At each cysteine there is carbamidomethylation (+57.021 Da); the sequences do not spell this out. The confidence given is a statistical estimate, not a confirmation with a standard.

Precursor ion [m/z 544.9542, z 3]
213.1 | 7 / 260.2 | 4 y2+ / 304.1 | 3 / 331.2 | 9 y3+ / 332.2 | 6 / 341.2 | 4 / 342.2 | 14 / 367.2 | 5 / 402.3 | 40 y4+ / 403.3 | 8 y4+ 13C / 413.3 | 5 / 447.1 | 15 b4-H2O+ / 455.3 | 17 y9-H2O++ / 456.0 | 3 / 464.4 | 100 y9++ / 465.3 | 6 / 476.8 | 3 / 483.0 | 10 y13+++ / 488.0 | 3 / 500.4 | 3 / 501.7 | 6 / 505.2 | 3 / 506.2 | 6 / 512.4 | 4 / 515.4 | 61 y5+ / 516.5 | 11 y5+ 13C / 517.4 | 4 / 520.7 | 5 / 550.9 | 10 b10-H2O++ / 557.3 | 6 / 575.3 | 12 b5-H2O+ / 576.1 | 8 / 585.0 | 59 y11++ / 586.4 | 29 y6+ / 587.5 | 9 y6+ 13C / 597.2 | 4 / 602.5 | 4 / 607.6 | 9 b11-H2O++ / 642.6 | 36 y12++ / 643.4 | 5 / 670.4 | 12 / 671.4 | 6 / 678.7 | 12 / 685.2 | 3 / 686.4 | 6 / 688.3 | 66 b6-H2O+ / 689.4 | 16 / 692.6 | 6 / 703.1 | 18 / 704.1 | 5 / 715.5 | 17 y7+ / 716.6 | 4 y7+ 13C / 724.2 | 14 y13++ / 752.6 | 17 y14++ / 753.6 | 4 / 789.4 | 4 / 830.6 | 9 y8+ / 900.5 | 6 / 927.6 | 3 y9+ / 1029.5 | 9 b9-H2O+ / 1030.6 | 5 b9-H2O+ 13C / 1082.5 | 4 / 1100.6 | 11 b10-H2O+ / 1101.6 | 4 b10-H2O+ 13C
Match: EGYDKLPDEALAALK, probability 99%
Mods: none; Formula: C73H117N17O25; Monoisotopic mass: 1631.8407 Da; Error: +0.1 ppm; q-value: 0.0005

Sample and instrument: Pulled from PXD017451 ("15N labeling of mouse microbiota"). Sample details: organism: Mus musculus gut microbiota; material: stool; treatment: 15N-labelled diet; mixture: labelled sample plus unlabelled day 0 reference. Digestion was done with trypsin. Precursors were fragmented using CID; instrument: LTQ Orbitrap Elite. Expect fragment mass errors of up to 0.5 m/z.